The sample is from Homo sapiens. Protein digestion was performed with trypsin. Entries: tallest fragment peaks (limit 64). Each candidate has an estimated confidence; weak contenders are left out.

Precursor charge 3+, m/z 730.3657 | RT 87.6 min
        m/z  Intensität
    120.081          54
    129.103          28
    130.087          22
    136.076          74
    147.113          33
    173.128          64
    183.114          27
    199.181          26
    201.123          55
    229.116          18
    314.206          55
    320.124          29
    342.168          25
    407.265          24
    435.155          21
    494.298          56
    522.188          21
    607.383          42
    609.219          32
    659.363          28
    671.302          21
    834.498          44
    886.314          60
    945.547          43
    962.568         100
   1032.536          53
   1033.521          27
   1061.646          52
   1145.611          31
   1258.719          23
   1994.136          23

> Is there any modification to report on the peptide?
Yes, it bears oxidation on M2.

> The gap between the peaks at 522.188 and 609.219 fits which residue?
The difference is 87.031, which corresponds to serine (S), residue mass 87.032.

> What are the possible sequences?
TM[Oxidation]ADSSYNLEVQNILSFLK
Estimated confidence: 0.99
Could also be: none

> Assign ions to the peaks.
y1 = 147.113; y3 = 407.265; y4 = 494.298; y5 = 607.383; y8 = 962.568; y9 = 1061.646; b3 = 320.124; b4 = 435.155; b5 = 522.188; b6 = 609.219; y1-H2O = 129.103; y1-NH3 = 130.087; y8-NH3 = 945.547; int(LS-CO) = 173.128; int(LS-H2O) = 183.114; int(LS) = 201.123; int(ILS) = 314.206; immonium F = 120.081; immonium Y = 136.076

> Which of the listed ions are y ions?
y1, y3, y4, y5, y8 and y9.

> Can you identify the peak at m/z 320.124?
The identity of the m/z 320.124 peak is b3: the first 3 residues (TMA), charge 1+.